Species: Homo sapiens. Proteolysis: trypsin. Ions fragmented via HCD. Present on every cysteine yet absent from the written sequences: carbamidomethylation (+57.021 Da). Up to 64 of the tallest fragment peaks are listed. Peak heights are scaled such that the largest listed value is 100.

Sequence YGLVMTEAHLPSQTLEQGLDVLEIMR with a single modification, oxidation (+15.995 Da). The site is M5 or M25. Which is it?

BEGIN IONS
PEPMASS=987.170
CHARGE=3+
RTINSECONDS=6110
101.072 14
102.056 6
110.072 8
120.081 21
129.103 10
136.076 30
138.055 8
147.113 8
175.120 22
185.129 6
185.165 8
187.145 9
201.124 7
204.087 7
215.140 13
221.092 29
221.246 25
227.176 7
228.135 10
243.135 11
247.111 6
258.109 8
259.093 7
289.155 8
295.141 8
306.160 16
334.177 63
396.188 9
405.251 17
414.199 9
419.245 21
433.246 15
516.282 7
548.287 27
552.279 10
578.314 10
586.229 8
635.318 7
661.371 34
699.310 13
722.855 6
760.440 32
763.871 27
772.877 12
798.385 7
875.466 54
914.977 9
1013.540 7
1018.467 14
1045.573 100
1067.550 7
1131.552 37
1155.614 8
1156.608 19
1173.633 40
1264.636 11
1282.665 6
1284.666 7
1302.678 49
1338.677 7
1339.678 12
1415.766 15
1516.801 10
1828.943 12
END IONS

The modification is located at M5, i.e. YGLVM[Oxidation]TEAHLPSQTLEQGLDVLEIMR. There is a fit between y7 at 875.466, y9 at 1045.573 and y11 at 1302.678 and M5, and none between y7 at 875.466, y9 at 1045.573 and y11 at 1302.678 and M25.

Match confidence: secure
Explained peaks: y9 at 1045.57, b3 at 334.18, y7 at 875.47, y11 at 1302.68, y10 at 1173.63, b10 at 1131.55, y5 at 661.37, y6 at 760.44, imm(Y) at 136.08, b2 at 221.09, y4 at 548.29, b14-H2O++ at 763.87, y1 at 175.12, y3 at 419.25, y10-NH3 at 1156.61, a4 at 405.25, y2 at 306.16, y12 at 1415.77, b4 at 433.25, imm(Q) at 101.07, b9 at 1018.47, int(TL) at 215.14, y16 at 1828.94, b14++ at 772.88, int(LE) at 243.14, y13 at 1516.80, y10-H2O++ at 578.31, y16++ at 914.98, int(PSQT) at 414.20, int(TL-CO) at 187.15, int(EQ) at 258.11, y10-H2O at 1155.61, imm(H) at 110.07, y11-H2O at 1284.67, b5-CH4SO at 516.28, b10-CH4SO at 1067.55, imm(E) at 102.06, int(VM[Oxidation]) at 247.11